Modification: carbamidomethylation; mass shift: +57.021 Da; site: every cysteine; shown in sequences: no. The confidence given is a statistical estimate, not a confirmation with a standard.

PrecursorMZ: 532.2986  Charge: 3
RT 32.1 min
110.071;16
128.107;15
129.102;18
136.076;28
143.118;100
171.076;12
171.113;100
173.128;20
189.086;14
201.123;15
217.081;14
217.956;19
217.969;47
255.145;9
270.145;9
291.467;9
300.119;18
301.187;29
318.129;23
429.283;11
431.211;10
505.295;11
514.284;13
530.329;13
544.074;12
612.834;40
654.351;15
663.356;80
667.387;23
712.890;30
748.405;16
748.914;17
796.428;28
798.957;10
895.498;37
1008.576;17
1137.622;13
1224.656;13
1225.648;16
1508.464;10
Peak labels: 110.071 imm(H); 129.102 y1-H2O; 143.118 a2; 171.076 TS-H2O internal; 171.113 b2; 173.128 VT-CO internal; 189.086 TS internal; 201.123 VT internal; 217.081 SE internal; 300.119 TSE-H2O internal; 301.187 y3; 318.129 TSE internal; 429.283 y4; 431.211 TSEI internal; 530.329 y5; 612.834 y11^2; 654.351 y12-H2O^2; 663.356 y12^2; 667.387 y6; 712.890 y13^2; 748.405 y14^2; 748.914 y14^2 M+1; 796.428 y7; 895.498 y8; 1008.576 y9; 1137.622 y10; 1224.656 y11
Candidates:
- VAVTSEIVEHTKGPK: 99%
Modified residues: none
Chemical formula: C70H119N19O23
Precursor error: +0.8 ppm
Bond coverage: 12 of 14
Residues the ladder does not order: G13-K15

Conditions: Digested with trypsin. Spectra were acquired by HCD fragmentation; the instrument was Q Exactive.